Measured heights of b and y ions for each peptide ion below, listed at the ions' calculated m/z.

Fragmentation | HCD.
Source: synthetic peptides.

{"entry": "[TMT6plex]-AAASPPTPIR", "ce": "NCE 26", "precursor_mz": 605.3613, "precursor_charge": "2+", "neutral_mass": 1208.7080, "peaks": {"175.12": [64.0, "y1"], "301.21": [47.0, "b1"], "372.24": [35.0, "b2"], "385.26": [8.0, "y3"], "443.28": [42.0, "b3"], "530.31": [92.0, "b4"], "583.36": [100.0, "y5"], "680.41": [60.0, "y6"], "767.44": [35.0, "y7"], "825.47": [68.0, "b7"], "838.48": [37.0, "y8"], "909.52": [58.0, "y9"], "1035.60": [37.0, "b9"]}}

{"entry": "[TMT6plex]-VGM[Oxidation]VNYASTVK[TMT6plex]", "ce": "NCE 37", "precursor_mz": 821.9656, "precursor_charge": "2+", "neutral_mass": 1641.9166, "peaks": {"329.24": [63.0, "b1"], "376.28": [100.0, "y1"], "386.26": [40.0, "b2"], "475.34": [36.0, "y2"], "533.30": [17.0, "b3"], "576.39": [31.0, "y3"], "632.36": [7.0, "b4"], "663.42": [54.0, "y4"], "734.46": [44.0, "y5"], "746.41": [11.0, "b5"], "897.52": [28.0, "y6"], "909.47": [7.0, "b6"], "980.51": [6.0, "b7"], "1011.57": [34.0, "y7"], "1067.54": [3.0, "b8"], "1110.64": [17.0, "y8"], "1168.59": [4.0, "b9"], "1267.66": [3.0, "b10"], "1314.69": [2.0, "y10"]}}

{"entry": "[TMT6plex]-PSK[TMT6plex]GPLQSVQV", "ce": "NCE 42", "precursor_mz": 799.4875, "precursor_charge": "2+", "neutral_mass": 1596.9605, "peaks": {"118.09": [3.0, "y1"], "246.14": [6.0, "y2"], "414.26": [9.0, "b2"], "463.30": [6.0, "b5++"], "519.84": [41.0, "b6++"], "583.87": [100.0, "b7++"], "627.38": [70.0, "b8++"], "676.92": [13.0, "b9++"], "740.95": [12.0, "b10++"], "771.51": [10.0, "b3"], "828.53": [12.0, "b4"], "1038.67": [7.0, "b6"], "1166.73": [9.0, "b7"], "1253.76": [4.0, "b8"]}}

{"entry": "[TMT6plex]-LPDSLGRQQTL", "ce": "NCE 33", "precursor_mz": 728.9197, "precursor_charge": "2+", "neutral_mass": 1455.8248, "peaks": {"233.15": [6.1, "y2"], "343.25": [100.0, "b1"], "484.79": [9.1, "b7++"], "548.82": [3.0, "b8++"], "555.33": [33.3, "b3"], "557.80": [3.0, "y10++"], "612.85": [6.1, "b9++"], "642.37": [6.1, "b4"], "663.37": [6.1, "b10++"], "702.39": [3.0, "y6"], "755.45": [6.1, "b5"], "812.47": [3.0, "b6"], "902.51": [33.3, "y8"], "1114.59": [63.6, "y10"]}}

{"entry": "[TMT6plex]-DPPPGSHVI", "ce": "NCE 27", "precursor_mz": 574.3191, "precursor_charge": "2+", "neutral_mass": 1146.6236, "peaks": {"231.17": [3.0, "y2"], "345.20": [29.0, "b1"], "368.23": [4.0, "y3"], "455.26": [1.0, "y4"], "459.24": [100.0, "b7++"], "508.77": [84.0, "b8++"], "693.38": [3.0, "b5"], "780.41": [13.0, "b6"], "803.44": [17.0, "y8"], "917.47": [2.0, "b7"]}}

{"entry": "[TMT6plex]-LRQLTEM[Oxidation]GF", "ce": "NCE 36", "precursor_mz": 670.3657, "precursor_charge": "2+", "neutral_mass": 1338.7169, "peaks": {"166.09": [39.0, "y1"], "223.11": [31.0, "y2"], "343.25": [8.0, "b1"], "370.14": [5.0, "y3"], "370.75": [7.0, "b4++"], "421.28": [17.0, "b5++"], "485.80": [100.0, "b6++"], "499.36": [13.0, "b2"], "559.32": [14.0, "b7++"], "587.83": [5.0, "b8++"], "627.41": [5.0, "b3"], "740.50": [8.0, "b4"], "841.55": [11.0, "b5"], "970.59": [43.0, "b6"], "1117.62": [29.0, "b7"]}}

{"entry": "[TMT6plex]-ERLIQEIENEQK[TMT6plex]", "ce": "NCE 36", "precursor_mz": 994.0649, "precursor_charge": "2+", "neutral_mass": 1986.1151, "peaks": {"359.21": [13.0, "b1"], "376.28": [100.0, "y1"], "504.33": [59.0, "y2"], "515.31": [30.0, "b2"], "620.86": [8.0, "b8++"], "628.40": [9.0, "b3"], "633.38": [25.0, "y3"], "677.88": [5.0, "b9++"], "741.48": [14.0, "b4"], "742.40": [7.0, "b10++"], "747.42": [49.0, "y4"], "814.96": [60.0, "y11++"], "869.54": [14.0, "b5"], "876.46": [28.0, "y5"], "989.55": [33.0, "y6"], "998.58": [44.0, "b6"], "1111.67": [9.0, "b7"], "1118.59": [23.0, "y7"], "1240.71": [48.0, "b8"], "1246.65": [22.0, "y8"], "1354.75": [20.0, "b9"], "1359.73": [16.0, "y9"], "1472.82": [20.0, "y10"], "1483.80": [28.0, "b10"]}}

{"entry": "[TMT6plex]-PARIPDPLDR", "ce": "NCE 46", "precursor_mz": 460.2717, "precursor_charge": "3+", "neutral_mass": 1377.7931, "peaks": {"175.12": [65.0, "y1"], "250.65": [1.0, "y4++"], "277.68": [27.0, "b3++"], "290.15": [7.0, "y2"], "327.22": [1.0, "b1"], "334.23": [2.0, "b4++"], "382.75": [2.0, "b5++"], "398.26": [25.0, "b2"], "403.23": [6.0, "y3"], "440.27": [23.0, "b6++"], "488.79": [2.0, "b7++"], "500.28": [100.0, "y4"], "615.31": [2.0, "y5"], "712.36": [5.0, "y6"], "825.45": [1.0, "y7"], "879.52": [2.0, "b6"]}}

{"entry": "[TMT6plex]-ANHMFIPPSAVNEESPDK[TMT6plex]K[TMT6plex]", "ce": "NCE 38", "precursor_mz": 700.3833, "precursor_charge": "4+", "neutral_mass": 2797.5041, "peaks": {"276.66": [85.0, "b3++"], "301.21": [4.0, "b1"], "342.18": [86.0, "b4++"], "367.27": [35.0, "y2++"], "376.28": [24.0, "y1"], "415.25": [26.0, "b2"], "415.71": [50.0, "b5++"], "472.25": [5.0, "b6++"], "473.31": [17.0, "y4++"], "516.83": [20.0, "y5++"], "552.31": [100.0, "b3"], "581.35": [14.0, "y6++"], "586.99": [12.0, "y12+++"], "619.34": [51.0, "y13+++"], "645.87": [15.0, "y7++"], "683.35": [34.0, "b4"], "702.89": [25.0, "y8++"], "733.53": [15.0, "y2"], "752.42": [16.0, "y9++"], "787.94": [10.0, "y10++"], "830.42": [39.0, "b5"], "879.99": [30.0, "y12++"], "928.51": [36.0, "y13++"], "943.50": [17.0, "b6"], "1032.65": [6.0, "y5"], "1161.69": [4.0, "y6"], "1290.73": [2.0, "y7"], "1404.77": [3.0, "y8"], "1503.84": [1.0, "y9"]}}

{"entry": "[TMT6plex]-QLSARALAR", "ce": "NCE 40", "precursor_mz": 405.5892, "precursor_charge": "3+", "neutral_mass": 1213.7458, "peaks": {"175.12": [100.0, "y1"], "246.16": [19.3, "y2"], "293.69": [2.3, "y5++"], "329.21": [2.3, "y6++"], "358.23": [100.0, "b1"], "359.24": [33.0, "y3"], "372.73": [8.0, "y7++"], "393.25": [33.0, "b5++"], "428.76": [17.1, "b6++"], "429.27": [19.3, "y8++"], "430.28": [55.7, "y4"], "471.31": [65.9, "b2"], "485.31": [13.6, "b7++"], "558.34": [30.7, "b3"], "629.38": [11.4, "b4"], "744.45": [2.3, "y7"], "785.48": [2.3, "b5"], "856.52": [5.7, "b6"], "857.53": [5.7, "y8"]}}

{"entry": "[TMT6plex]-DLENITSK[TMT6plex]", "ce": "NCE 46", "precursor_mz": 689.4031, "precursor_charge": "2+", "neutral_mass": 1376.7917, "peaks": {"345.20": [100.0, "b1"], "376.28": [14.0, "y1"], "458.28": [25.0, "b2"], "463.31": [16.0, "y2"], "564.36": [15.0, "y3"], "587.32": [40.0, "b3"], "677.44": [4.0, "y4"], "701.37": [39.0, "b4"], "791.48": [3.0, "y5"], "814.45": [5.0, "b5"], "915.50": [1.0, "b6"]}}

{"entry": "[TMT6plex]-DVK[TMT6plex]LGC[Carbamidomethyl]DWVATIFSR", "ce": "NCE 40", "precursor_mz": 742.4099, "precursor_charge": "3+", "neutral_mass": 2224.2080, "peaks": {"175.12": [21.0, "y1"], "345.20": [33.0, "b1"], "401.27": [11.0, "b3++"], "409.22": [7.0, "y3"], "444.27": [9.0, "b2"], "457.81": [9.0, "b4++"], "486.32": [7.0, "b5++"], "522.30": [5.0, "y4"], "566.33": [6.0, "b6++"], "623.35": [11.0, "y5"], "623.85": [100.0, "b7++"], "694.39": [20.0, "y6"], "716.89": [27.0, "b8++"], "766.42": [12.0, "b9++"], "793.46": [13.0, "y7"], "801.94": [14.0, "b10++"], "852.46": [3.0, "b11++"], "941.02": [8.0, "y14++"], "979.54": [28.0, "y8"], "1094.56": [3.0, "y9"], "1246.69": [3.0, "b7"], "1311.61": [10.0, "y11"], "1424.70": [5.0, "y12"]}}

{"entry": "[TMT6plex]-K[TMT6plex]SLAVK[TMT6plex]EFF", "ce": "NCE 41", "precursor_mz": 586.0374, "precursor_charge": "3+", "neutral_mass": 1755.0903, "peaks": {"166.09": [17.0, "y1"], "294.22": [21.0, "b1++"], "313.15": [13.0, "y2"], "337.73": [52.0, "b2++"], "394.28": [74.0, "b3++"], "429.79": [100.0, "b4++"], "479.33": [49.0, "b5++"], "587.43": [18.0, "b1"], "657.96": [6.0, "b6++"], "674.46": [20.0, "b2"], "722.48": [6.0, "b7++"], "787.54": [20.0, "b3"], "799.46": [77.0, "y4"], "858.58": [47.0, "b4"], "898.52": [21.0, "y5"], "957.65": [26.0, "b5"], "969.56": [27.0, "y6"], "1082.64": [7.0, "y7"], "1169.68": [19.0, "y8"]}}

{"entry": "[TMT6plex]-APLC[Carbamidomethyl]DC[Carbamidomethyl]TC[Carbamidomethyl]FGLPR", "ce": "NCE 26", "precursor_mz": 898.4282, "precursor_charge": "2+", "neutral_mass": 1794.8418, "peaks": {"175.12": [3.0, "y1"], "272.17": [14.0, "y2"], "301.21": [100.0, "b1"], "385.26": [2.0, "y3"], "398.26": [3.0, "b2"], "442.28": [5.0, "y4"], "511.34": [6.0, "b3"], "589.35": [4.0, "y5"], "643.26": [3.0, "y10++"], "671.37": [4.0, "b4"], "699.80": [1.0, "y11++"], "748.33": [39.0, "y12++"], "749.38": [3.0, "y6"], "786.40": [34.0, "b5"], "850.42": [4.0, "y7"], "946.43": [3.0, "b6"], "1010.45": [39.0, "y8"], "1047.48": [4.0, "b7"], "1125.48": [9.0, "y9"], "1207.51": [4.0, "b8"], "1285.51": [14.0, "y10"], "1354.58": [4.0, "b9"], "1398.60": [5.0, "y11"], "1411.60": [6.0, "b10"], "1495.65": [96.0, "y12"], "1524.68": [12.0, "b11"], "1621.74": [1.0, "b12"]}}